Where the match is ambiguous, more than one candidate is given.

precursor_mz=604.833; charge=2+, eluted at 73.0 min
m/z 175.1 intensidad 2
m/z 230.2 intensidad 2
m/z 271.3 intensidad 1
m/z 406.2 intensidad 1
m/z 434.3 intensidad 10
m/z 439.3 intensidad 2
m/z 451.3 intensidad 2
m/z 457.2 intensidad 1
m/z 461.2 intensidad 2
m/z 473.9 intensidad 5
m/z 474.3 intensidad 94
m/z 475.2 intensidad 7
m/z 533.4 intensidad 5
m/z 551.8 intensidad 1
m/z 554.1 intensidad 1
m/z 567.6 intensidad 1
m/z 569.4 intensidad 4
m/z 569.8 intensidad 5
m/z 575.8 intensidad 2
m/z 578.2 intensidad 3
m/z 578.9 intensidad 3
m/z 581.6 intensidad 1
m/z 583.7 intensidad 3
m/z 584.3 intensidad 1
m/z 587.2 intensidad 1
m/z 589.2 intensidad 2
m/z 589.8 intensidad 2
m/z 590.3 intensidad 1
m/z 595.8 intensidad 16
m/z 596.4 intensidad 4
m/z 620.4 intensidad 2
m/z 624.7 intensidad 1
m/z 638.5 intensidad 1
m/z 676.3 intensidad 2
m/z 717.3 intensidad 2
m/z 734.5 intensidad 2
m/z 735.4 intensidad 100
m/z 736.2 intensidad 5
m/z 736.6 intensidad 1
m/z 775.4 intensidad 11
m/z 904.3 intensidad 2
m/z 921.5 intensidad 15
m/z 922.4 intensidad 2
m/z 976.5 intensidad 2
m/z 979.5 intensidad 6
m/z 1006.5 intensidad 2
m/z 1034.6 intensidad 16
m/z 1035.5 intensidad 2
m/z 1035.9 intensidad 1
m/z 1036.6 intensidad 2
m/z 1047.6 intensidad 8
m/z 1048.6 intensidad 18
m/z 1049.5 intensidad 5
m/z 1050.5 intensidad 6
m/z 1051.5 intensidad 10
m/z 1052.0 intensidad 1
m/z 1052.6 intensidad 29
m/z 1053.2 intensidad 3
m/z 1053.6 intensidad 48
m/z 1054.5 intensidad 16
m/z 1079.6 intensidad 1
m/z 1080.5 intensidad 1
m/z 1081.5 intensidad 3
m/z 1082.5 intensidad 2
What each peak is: 175.1 y1, 434.3 b1, 474.3 y3, 475.2 y3 M+1, 533.4 b2, 595.8 precursor-H2O++, 620.4 b3, 676.3 y5, 735.4 b4, 775.4 y6, 921.5 b5, 922.4 b5 M+1, 1034.6 b6, 1035.5 b6 M+1
Ranked matches:
* (+304.21)-EVSDWIR (about even, 50%)
* (+304.21)-EVSDWLR (about even, 50%)

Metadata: organism=Streptomyces formicae. Experimental condition: material: whole-cell biomass; medium: SFM agar; time: 5 days growth. Proteins were digested with trypsin. Fragment spectra were generated by CID and measured on Orbitrap Eclipse. Fragment m/z values are accurate only to about 0.5.